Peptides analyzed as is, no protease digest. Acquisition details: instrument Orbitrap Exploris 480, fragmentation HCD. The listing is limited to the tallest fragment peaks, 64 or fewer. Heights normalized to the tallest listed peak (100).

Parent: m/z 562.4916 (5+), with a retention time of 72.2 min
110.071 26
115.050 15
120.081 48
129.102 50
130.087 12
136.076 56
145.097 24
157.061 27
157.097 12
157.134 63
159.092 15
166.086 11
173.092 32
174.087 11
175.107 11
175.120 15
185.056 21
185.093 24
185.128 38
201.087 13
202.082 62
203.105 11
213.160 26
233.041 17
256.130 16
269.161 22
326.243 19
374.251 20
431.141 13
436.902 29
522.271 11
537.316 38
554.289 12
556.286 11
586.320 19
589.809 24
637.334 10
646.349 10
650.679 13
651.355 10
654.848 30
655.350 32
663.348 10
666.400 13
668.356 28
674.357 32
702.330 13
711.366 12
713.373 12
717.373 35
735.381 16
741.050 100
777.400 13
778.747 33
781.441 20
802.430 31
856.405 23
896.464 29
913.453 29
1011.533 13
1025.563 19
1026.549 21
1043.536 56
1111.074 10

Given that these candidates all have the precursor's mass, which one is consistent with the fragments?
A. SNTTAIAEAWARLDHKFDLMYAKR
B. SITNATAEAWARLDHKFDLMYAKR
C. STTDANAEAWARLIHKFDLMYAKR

A, peptide SNTTAIAEAWARLDHKFDLMYAKR. In terms of matched b and y ions, the counts are 20 for A, 17 for B and 12 for C.

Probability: 99%
Ion assignments:
m/z 175.12: y1
m/z 374.25: y3
m/z 537.32: y4
m/z 269.16: y4++
m/z 668.36: y5
m/z 781.44: y6
m/z 896.46: y7
m/z 1043.54: y8
m/z 522.27: y8++
m/z 586.32: y9++
m/z 654.85: y10++
m/z 436.90: y10+++
m/z 650.68: y15+++
m/z 674.36: y16+++
m/z 717.37: y17+++
m/z 1111.07: y18++
m/z 741.05: y18+++
m/z 778.75: y19+++
m/z 802.43: y20+++
m/z 202.08: b2
m/z 185.06: b2-NH3
m/z 174.09: a2
m/z 145.10: int(TA-CO)
m/z 157.13: int(AI-CO)
m/z 173.09: int(TA)
m/z 175.11: int(TT-CO)
m/z 185.09: int(TT-H2O)
m/z 185.13: int(AI)
m/z 201.09: int(AE)
m/z 203.11: int(TT)
m/z 110.07: imm(H)
m/z 120.08: imm(F)
m/z 136.08: imm(Y)
m/z 159.09: imm(W)
m/z 655.35: y10++ M+1